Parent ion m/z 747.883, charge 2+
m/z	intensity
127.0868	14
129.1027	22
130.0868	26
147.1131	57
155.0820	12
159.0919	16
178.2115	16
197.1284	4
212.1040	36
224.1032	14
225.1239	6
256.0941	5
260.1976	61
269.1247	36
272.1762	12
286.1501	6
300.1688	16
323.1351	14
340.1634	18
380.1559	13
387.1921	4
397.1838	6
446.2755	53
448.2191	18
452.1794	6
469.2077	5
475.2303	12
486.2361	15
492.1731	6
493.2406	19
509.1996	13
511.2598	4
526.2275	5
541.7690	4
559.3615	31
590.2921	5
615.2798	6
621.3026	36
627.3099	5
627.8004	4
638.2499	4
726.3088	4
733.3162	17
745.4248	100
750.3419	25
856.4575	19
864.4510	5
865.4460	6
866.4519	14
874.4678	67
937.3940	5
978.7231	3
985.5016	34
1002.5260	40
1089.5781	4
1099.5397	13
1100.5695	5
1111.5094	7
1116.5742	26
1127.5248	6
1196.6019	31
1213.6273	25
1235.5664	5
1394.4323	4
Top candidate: (-17.03)-QLGPNQEGELWIK, 99%
Modified residues: cyclisation to pyroglutamate on the N-terminus; Calculated mass: 1493.7514 Da; Protein: Luciferin 4-monooxygenase (LOC113504704, A0A7E5WQI4); Location: 379-391; Neutral mass: 1493.751 Da; Stretches of unproven order: Q1-L2, G8-E9
Fragment ions: internal-GP-CO at 127.09, y1-H2O at 129.10, y1-NH3 at 130.09, y1 at 147.11, internal-GP at 155.08, imm(W) at 159.09, a2 at 197.13, internal-PN at 212.10, b2 at 225.12, y2 at 260.20, internal-GPN at 269.12, internal-LW-CO at 272.18, internal-LW at 300.17, internal-PNQ at 340.16, internal-GPNQ at 397.18, y3 at 446.28, internal-PNQE at 469.21, b5-H2O at 475.23, internal-GELW at 486.24, b5 at 493.24, internal-PNQEG at 526.23, y4 at 559.36, b6 at 621.30, y11-NH3^2 at 627.31, b7-NH3 at 733.32, y6 at 745.42, b7 at 750.34, y7-H2O at 856.46, y7 at 874.47, y8-NH3 at 985.50, y8 at 1002.53, y9-NH3 at 1099.54, y9 at 1116.57, y10-NH3 at 1196.60, y10 at 1213.63, b11 at 1235.57

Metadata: The study covers Spodoptera frugiperda and Trichoplusia ni. Sample conditions: strain: High Five; material: cells; extract: tryptic peptides, high pH reversed-phase prefractionated; method: MaxQuant Andromeda peak list, HCD FTMS. The proteins underwent trypsin digestion. Note that fragments of known charge are reported as if singly charged.